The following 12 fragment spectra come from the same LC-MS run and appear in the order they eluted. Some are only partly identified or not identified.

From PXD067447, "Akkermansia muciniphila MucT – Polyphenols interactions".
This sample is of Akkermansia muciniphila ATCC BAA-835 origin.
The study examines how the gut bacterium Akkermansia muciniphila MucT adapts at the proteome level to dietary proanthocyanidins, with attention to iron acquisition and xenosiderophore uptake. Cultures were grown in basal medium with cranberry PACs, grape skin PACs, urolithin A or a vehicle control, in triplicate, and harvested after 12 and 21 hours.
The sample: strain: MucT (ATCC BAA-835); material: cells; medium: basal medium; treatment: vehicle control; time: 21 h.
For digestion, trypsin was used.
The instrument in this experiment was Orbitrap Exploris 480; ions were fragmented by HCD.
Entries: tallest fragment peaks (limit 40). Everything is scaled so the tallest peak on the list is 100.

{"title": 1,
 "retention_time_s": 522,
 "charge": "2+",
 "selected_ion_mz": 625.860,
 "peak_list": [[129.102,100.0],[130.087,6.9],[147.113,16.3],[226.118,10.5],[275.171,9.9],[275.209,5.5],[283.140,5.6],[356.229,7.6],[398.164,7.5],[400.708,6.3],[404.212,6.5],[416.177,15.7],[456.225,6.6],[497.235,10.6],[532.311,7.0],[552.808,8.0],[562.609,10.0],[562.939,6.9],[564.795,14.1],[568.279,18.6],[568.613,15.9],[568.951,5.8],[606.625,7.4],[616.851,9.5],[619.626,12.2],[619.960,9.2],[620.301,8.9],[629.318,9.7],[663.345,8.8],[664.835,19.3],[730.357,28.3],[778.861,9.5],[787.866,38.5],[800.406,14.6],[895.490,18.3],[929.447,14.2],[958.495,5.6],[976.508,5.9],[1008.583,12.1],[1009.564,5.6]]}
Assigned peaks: y1 at 147.113; y2 at 275.209; y7 at 895.490; y8 at 1008.583; b4 at 356.229; b9 at 976.508; b10^2 at 552.808; y1-H2O at 129.102; y1-NH3 at 130.087; b3-NH3 at 226.118; b9-H2O at 958.495; parent-H2O^2 at 616.851
Candidates:
1. GGKLDFTKEKK (90%)
Calculated mass: 1249.7030 Da | Cleavages seen: 4 of 10
Probable co-eluting peptide: GDKDMAEAKEHMKEGAK (3+, m/z 625.63): y3 at 275.171; y4 at 404.212; b4 at 416.177; y5 at 532.311; y7 at 800.406; y8 at 929.447

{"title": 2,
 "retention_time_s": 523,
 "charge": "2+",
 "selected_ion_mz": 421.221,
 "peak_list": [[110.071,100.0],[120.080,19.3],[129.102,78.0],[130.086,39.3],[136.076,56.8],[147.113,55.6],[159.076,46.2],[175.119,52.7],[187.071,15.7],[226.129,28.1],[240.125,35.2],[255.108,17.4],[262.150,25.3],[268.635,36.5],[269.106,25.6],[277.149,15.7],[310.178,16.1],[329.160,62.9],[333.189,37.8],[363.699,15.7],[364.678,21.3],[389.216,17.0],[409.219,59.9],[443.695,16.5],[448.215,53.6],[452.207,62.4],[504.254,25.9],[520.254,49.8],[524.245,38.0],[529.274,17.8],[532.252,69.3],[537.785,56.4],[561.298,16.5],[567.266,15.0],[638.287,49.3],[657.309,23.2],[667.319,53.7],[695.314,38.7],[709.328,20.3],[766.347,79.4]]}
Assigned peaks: y1 at 175.119; y3 at 389.216; y4 at 520.254; y5 at 657.309; y5^2 at 329.160; y6^2 at 364.678; b6 at 667.319; H immonium at 110.071
Candidates:
1. IAHMVDR (99%)
Calculated mass: 840.4276 Da | Cleavages seen: 5 of 6
Probable co-eluting peptide: KVMHGANDFSR (3+, m/z 421.21): y2 at 262.150; y3 at 409.219; y4 at 524.245; y5 at 638.287; y6 at 709.328; y7 at 766.347

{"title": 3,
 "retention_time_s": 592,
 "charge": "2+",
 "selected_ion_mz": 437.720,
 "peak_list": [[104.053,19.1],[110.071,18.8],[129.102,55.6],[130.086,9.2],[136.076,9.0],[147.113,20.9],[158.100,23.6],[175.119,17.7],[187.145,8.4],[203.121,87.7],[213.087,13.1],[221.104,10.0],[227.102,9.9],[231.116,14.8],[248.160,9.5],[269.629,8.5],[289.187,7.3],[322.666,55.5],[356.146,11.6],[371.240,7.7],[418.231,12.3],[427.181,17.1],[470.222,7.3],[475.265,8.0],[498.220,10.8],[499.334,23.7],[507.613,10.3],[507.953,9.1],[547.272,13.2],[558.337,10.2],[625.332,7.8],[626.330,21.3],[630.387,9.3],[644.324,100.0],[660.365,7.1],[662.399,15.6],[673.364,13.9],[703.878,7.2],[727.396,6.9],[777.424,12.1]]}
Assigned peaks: y1 at 147.113; y3 at 289.187; y4 at 418.231; y5 at 547.272; y6 at 644.324; y6^2 at 322.666; b2 at 231.116; y1-H2O at 129.102; y1-NH3 at 130.086; a2 at 203.121; internal PE at 227.102; internal PEE at 356.146; internal PEEA at 427.181; internal PEEAA at 498.220; M immonium at 104.053
Candidates:
1. MVPEEAAK (99%)
Calculated mass: 873.4266 Da | Cleavages seen: 5 of 7

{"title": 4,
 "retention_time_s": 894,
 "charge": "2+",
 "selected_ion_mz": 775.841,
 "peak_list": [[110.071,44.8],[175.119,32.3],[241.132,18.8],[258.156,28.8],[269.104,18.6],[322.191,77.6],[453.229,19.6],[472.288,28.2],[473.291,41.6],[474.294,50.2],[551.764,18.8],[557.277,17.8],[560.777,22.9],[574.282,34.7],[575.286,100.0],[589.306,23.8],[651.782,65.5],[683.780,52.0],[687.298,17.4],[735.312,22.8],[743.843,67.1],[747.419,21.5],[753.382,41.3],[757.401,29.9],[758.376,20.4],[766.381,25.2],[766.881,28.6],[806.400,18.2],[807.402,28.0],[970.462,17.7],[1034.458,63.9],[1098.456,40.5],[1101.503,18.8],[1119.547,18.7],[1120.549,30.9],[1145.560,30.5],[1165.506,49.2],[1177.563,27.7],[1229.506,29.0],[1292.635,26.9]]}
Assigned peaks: y1 at 175.119; y9 at 1098.456; y11^2 at 683.780; b3 at 322.191; b4 at 453.229; y2-CH4SO at 258.156; y6-CH4SO at 735.312; y9-CH4SO at 1034.458; y11-CH4SO^2 at 651.782; parent-CH4SO^2 at 743.843; H immonium at 110.071
Candidates:
1. IAHMGELTM[Oxidation]NDM[Oxidation]R (90%)
Calculated mass: 1549.6687 Da | Cleavages seen: 4 of 12

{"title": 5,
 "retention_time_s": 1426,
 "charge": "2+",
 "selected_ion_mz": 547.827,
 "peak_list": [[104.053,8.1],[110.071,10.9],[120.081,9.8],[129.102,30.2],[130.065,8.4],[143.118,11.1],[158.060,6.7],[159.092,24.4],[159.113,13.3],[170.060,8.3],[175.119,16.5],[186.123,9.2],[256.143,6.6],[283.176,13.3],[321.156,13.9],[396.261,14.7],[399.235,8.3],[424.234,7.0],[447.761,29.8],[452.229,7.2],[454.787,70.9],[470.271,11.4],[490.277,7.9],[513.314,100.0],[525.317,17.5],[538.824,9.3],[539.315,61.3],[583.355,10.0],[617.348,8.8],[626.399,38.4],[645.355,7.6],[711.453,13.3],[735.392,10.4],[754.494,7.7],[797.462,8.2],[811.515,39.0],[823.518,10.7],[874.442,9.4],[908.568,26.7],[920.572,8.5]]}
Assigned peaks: y1 at 175.119; y5 at 513.314; y6 at 626.399; y7 at 754.494; y8 at 811.515; y9 at 908.568; y9^2 at 454.787; y4-NH3 at 399.235; b4-NH3 at 452.229; a2 at 256.143; parent-H2O^2 at 538.824; parent-NH3^2 at 539.315; internal GK at 186.123; internal PGK at 283.176; internal PGKI at 396.261; W immonium at 159.092
Candidates:
1. WPGKIPAGIR (99%)
Calculated mass: 1093.6396 Da | Cleavages seen: 6 of 9

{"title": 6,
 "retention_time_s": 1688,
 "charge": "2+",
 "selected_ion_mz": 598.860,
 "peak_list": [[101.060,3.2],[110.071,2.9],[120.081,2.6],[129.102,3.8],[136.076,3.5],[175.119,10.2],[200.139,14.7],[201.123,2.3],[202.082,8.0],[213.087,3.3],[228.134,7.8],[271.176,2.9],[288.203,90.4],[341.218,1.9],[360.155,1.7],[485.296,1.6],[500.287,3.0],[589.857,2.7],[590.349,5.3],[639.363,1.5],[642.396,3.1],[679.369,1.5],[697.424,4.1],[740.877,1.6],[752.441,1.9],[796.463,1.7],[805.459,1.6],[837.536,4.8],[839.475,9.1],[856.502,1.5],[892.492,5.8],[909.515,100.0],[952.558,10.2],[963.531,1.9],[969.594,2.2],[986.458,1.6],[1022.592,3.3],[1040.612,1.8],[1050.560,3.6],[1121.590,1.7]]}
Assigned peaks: y1 at 175.119; y2 at 288.203; y4 at 500.287; y7 at 856.502; y8 at 969.594; y8^2 at 485.296; b2 at 228.134; b3 at 341.218; b8 at 909.515; b9 at 1022.592; y2-NH3 at 271.176; y5-NH3 at 639.363; y6-NH3 at 752.441; y7-NH3 at 839.475; y8-NH3 at 952.558; b8-NH3 at 892.492; a2 at 200.139; parent-H2O^2 at 589.857; parent-NH3^2 at 590.349; internal LS at 201.123; internal PD at 213.087
Candidates:
1. NILSLRPDLR (99%)
Calculated mass: 1195.7037 Da | Cleavages seen: 5 of 9

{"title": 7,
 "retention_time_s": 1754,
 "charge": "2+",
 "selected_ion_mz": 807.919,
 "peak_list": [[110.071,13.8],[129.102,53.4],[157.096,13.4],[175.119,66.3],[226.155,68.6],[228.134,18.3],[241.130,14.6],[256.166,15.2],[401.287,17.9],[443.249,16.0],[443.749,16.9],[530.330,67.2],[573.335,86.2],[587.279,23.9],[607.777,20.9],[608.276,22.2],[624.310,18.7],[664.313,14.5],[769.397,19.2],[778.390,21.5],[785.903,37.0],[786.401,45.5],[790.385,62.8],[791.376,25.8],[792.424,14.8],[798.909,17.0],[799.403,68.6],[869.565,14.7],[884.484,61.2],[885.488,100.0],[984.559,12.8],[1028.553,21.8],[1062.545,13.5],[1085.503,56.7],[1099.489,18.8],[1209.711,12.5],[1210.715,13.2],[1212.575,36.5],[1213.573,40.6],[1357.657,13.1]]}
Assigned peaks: y1 at 175.119; y3 at 401.287; y4 at 530.330; y6 at 792.424; y8 at 1028.553; b5 at 587.279; b9 at 1085.503; b10^2 at 607.777; b11^2 at 664.313; b2-NH3 at 241.130; parent-H2O^2 at 798.909; parent-NH3^2 at 799.403; H immonium at 110.071; b10^2+i at 608.276
Candidates:
1. TREAEHVFDELLR (99%)
Calculated mass: 1613.8162 Da | Cleavages seen: 6 of 12

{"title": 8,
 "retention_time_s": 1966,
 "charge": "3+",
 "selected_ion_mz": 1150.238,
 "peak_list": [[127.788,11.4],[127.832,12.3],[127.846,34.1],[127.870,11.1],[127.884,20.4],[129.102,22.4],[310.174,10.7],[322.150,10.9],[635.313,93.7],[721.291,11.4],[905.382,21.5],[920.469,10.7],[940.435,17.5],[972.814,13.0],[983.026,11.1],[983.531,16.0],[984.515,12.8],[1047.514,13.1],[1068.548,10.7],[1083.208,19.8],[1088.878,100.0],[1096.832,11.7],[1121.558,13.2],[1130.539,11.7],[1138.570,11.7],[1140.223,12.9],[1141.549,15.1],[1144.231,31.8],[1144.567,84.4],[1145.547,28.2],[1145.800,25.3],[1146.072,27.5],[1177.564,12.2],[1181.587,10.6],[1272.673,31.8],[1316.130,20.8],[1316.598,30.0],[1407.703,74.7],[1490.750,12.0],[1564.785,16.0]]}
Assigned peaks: y2 at 310.174; y6 at 635.313; y23^2 at 1272.673; y27^2 at 1490.750; y29^3 at 1088.878; b3 at 322.150; b8 at 905.382; b25^2 at 1407.703; y1-H2O at 129.102; parent-H2O^3 at 1144.231; parent-NH3^3 at 1144.567
Candidates:
1. SPHFTGYDLRPELTPTRVNVSSMLDGPGNYK (60%)

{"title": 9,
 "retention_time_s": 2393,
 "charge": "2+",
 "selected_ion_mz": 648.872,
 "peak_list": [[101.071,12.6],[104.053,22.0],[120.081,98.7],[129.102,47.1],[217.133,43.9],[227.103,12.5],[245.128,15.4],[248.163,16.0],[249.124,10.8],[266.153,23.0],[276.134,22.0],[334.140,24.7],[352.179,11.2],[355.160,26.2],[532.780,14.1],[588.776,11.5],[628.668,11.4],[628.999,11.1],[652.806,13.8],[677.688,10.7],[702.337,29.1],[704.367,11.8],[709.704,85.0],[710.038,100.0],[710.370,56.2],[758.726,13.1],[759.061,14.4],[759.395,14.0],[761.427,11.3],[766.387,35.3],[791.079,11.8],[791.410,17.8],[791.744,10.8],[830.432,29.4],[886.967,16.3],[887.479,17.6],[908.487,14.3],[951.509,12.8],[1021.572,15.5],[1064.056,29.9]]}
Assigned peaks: y2 at 248.163; y6 at 761.427; y7 at 908.487; y8 at 1021.572; y1-H2O at 129.102; F immonium at 120.081
Candidates:
1. KFIFWLVDTK (90%)
Calculated mass: 1295.7278 Da | Cleavages seen: 4 of 9

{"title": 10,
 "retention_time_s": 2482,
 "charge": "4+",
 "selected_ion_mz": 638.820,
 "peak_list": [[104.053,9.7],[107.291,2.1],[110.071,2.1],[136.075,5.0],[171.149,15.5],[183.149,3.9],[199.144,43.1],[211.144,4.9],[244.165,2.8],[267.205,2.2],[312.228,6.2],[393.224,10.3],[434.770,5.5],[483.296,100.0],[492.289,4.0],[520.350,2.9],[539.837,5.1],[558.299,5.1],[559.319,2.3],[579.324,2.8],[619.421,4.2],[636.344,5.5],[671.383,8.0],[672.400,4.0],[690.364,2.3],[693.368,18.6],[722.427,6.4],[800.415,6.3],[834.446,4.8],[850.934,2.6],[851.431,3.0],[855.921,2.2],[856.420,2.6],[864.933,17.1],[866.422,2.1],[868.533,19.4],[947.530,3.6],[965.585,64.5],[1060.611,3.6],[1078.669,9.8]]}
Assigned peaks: y3 at 393.224; y4 at 492.289; y5 at 579.324; y6 at 636.344; y7 at 693.368; b5 at 558.299; b6 at 671.383; b7 at 834.446; b8 at 947.530; b9 at 1060.611; b10^2 at 559.319; b14^2 at 800.415; b15^2 at 864.933; b15-H2O^2 at 855.921; b15-NH3^2 at 856.420; M immonium at 104.053; H immonium at 110.071; Y immonium at 136.075
Candidates:
1. RSNSLLYLIGHTEDEMGGSVFAR (99%)
Calculated mass: 2551.2489 Da | Cleavages seen: 13 of 22
Probable co-eluting peptide: VVIPPVLIVCPK (2+, m/z 638.91): b2 at 199.144; y2 at 244.165; b3 at 312.228; y8 at 868.533; y9 at 965.585; y10 at 1078.669

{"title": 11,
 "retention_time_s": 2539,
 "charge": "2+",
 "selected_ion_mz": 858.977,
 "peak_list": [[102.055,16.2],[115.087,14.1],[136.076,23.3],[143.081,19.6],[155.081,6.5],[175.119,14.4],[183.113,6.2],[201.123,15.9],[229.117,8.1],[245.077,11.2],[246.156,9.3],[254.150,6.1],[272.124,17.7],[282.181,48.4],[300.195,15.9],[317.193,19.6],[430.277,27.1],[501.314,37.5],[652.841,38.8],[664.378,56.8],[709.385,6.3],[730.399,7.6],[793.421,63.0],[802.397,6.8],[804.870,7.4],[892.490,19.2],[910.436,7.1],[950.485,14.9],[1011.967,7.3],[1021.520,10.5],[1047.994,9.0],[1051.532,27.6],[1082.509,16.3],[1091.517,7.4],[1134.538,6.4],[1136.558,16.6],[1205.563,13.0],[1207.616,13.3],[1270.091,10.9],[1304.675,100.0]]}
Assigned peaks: y1 at 175.119; y6 at 730.399; y8 at 950.485; y9 at 1051.532; y11 at 1207.616; y12 at 1304.675; y12^2 at 652.841; y13^2 at 709.385; b2 at 201.123; b3 at 300.195; y15-H2O^2 at 793.421; b2-H2O at 183.113; b3-H2O at 282.181; internal PG at 155.081; internal PGV at 254.150; Y immonium at 136.076
Candidates:
1. LSVLPGVTGYWQIAGR (99%)
Calculated mass: 1715.9359 Da | Cleavages seen: 8 of 15
Probable co-eluting peptide: AAEVQNNQDNHHHLPLFESIDEVEYAIAAR (4+, m/z 858.42): b2 at 143.081; y2 at 246.156; b3 at 272.124; y3 at 317.193; y4 at 430.277; y5 at 501.314; y6 at 664.378; y8 at 892.490; y10 at 1136.558

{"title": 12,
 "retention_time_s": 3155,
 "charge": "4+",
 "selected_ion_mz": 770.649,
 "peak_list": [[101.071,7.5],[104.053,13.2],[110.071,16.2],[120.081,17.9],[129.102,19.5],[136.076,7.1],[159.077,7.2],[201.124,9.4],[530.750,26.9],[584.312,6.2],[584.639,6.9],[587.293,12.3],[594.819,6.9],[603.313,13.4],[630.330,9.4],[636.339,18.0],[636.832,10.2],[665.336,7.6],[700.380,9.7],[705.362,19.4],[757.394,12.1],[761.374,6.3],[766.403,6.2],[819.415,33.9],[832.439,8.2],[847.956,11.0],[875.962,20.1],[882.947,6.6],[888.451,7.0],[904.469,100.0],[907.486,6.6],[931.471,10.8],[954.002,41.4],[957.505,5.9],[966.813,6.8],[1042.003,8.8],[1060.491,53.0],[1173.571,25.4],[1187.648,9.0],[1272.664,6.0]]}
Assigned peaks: y13^2 at 705.362; y15^2 at 819.415; y16^2 at 875.962; y16^3 at 584.312; y18^2 at 954.002; y18^3 at 636.339; b5 at 587.293; b6 at 700.380; b7 at 757.394; b8 at 888.451; b10 at 1060.491; b10^2 at 530.750; b11 at 1173.571; b12 at 1272.664; b12^2 at 636.832; b13^2 at 665.336; b17^2 at 904.469; b17^3 at 603.313; y1-H2O at 129.102; y2-NH3 at 201.124; y14-NH3^2 at 761.374; b18-NH3^2 at 931.471; parent-NH3^4 at 766.403; Q immonium at 101.071; M immonium at 104.053; H immonium at 110.071
Candidates:
1. MADRILGMGDIVGLVEHAAARIDEEQAAK (90%)
Calculated mass: 3078.5590 Da | Cleavages seen: 11 of 28